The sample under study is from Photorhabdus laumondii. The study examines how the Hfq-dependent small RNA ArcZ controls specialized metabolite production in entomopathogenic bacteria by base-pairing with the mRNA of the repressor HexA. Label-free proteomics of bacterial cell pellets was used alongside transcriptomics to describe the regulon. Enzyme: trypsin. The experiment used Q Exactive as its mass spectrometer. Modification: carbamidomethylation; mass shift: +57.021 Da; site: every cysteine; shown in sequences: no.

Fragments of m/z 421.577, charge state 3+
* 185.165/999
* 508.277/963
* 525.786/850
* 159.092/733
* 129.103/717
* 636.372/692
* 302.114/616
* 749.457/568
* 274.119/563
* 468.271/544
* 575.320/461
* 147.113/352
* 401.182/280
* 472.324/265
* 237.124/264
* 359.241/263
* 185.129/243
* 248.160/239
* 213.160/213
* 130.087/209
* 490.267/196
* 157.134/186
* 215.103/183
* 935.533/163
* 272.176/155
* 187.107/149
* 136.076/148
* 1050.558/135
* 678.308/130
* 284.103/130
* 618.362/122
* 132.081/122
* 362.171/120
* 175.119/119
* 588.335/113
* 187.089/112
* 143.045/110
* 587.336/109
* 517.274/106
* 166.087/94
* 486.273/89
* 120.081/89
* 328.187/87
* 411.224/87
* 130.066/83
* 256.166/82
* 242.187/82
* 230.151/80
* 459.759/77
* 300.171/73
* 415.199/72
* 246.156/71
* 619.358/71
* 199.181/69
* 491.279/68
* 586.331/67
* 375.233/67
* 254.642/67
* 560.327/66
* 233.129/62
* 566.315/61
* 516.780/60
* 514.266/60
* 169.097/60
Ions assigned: 147.113 [y1+ +K], 248.160 [y2+ +T], 411.224 [y3+ +Y], 508.277 [y4+ +P], 254.642 [y4++], 636.372 [y5+ +K], 749.457 [y6+ +I], 375.233 [y6++], 935.533 [y7+ +W], 468.271 [y7++], 1050.558 [y8+ +D], 525.786 [y8++], 575.320 [y9++ +V], 213.160 [b2+ +IV], 328.187 [b3+ +D], 514.266 [b4+ +W], 129.103 [y1-H2O+], 130.087 [y1-NH3+], 230.151 [y2-H2O+], 490.267 [y4-H2O+], 618.362 [y5-H2O+], 459.759 [y7-NH3++], 516.780 [y8-H2O++], 517.274 [y8-NH3++], 566.315 [y9-H2O++], 185.165 [a2+], 486.273 [a4+], 187.107 [int VD-CO], 215.103 [int VD], 242.187 [int IK], 272.176 [int WI-CO], 274.119 [int DW-CO], 300.171 [int WI], 302.114 [int DW], 362.171 [int PYT], 401.182 [int VDW], 415.199 [int DWI], 136.076 [imm(Y)], 159.092 [imm(W)], 491.279 [y4-H2O+ M+1], 619.358 [y5-H2O+ M+1]
Call: IVDWIKPYTK
Match confidence: high
Modified residues: none
Molecular formula: C62H95N13O15
Theoretical neutral mass: 1261.7071 Da
Cleavages seen: 9 of 9
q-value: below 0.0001
Protein match: Acetyl-coenzyme A synthetase (acs, Q7MBA6)
Protein positions: 45-54
Species: Photorhabdus laumondii